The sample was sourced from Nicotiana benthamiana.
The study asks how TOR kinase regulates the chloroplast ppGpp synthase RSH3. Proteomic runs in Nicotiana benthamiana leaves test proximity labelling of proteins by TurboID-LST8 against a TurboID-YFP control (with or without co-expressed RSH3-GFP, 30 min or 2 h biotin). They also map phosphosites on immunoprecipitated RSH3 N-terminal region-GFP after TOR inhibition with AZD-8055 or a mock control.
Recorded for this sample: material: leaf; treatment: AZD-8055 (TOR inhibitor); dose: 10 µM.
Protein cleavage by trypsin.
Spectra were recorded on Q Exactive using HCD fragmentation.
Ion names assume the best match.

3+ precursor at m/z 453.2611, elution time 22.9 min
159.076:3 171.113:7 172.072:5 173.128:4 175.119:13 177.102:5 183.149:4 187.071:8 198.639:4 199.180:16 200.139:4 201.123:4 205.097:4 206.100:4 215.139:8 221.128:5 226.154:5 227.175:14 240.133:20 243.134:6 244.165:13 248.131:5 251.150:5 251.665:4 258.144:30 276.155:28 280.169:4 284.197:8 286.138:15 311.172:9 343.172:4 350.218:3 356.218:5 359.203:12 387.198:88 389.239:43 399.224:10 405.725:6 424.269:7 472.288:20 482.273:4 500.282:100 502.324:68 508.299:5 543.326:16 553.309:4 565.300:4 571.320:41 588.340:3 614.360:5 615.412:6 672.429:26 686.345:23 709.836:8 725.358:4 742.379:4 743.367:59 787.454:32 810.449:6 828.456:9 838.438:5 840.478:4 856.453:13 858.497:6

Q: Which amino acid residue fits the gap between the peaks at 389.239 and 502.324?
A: Delta = 113.085; match: leucine or isoleucine (L/I) (residue mass 113.084).

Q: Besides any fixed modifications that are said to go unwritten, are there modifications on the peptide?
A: No.

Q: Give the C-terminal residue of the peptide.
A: Lysine (K).

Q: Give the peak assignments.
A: 276.155 is y2, 389.239 is y3, 502.324 is y4, 251.665 is y4(2+), 615.412 is y5, 672.429 is y6, 787.454 is y7, 858.497 is y8, 387.198 is b3, 500.282 is b4, 571.320 is b5, 686.345 is b6, 743.367 is b7, 856.453 is b8, 258.144 is y2-H2O, 840.478 is y8-H2O, 482.273 is b4-H2O, 553.309 is b5-H2O, 725.358 is b7-H2O, 838.438 is b8-H2O, 359.203 is a3, 472.288 is a4, 543.326 is a5, 828.456 is a8, 159.076 is int. AD-CO, 171.113 is int. GI, 187.071 is int. AD, 199.180 is int. II-CO, 215.139 is int. EL-CO, 227.175 is int. II, 243.134 is int. EL, 284.197 is int. GII, 286.138 is int. DGI, 356.218 is int. ILE, 399.224 is int. DGII

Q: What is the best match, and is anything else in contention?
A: RTELADGIILEK (confident)

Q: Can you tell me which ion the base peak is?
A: The peak at m/z 500.282 is the ion b4, which here means the first 4 residues (RTEL), charge 1+.